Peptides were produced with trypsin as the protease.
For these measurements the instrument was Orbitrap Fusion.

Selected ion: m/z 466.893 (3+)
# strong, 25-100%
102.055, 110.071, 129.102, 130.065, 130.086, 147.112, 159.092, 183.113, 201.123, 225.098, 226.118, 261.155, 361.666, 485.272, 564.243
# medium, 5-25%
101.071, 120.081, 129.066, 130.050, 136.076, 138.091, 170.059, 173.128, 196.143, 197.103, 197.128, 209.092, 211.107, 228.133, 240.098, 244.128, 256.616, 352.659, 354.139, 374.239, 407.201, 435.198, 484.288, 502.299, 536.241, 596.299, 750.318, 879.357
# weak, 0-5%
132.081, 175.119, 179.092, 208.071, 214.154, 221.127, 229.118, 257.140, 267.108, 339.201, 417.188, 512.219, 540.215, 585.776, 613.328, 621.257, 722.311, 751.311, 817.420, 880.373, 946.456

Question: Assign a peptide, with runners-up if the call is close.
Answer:
  EVSHEWEQLNK (confidence 0.99)

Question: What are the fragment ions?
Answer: {"y1-H2O": 129.102, "a1": 102.055, "y2": 261.155, "b5-H2O": 564.243, "y1": 147.112, "imm(W)": 159.092, "a2": 201.123, "imm(H)": 110.071, "y1-NH3": 130.086, "y4-NH3": 485.272, "y3": 374.239, "b4-H2O": 435.198, "imm(Q)": 101.071, "b6-H2O": 750.318, "int. SHE": 354.139, "y2-NH3": 244.128, "y4": 502.299, "b2-H2O": 211.107, "y4-H2O": 484.288, "b7-H2O": 879.357, "y7": 946.456, "y5-H2O": 613.328, "b2": 229.118, "y6": 817.420, "y9^2": 585.776}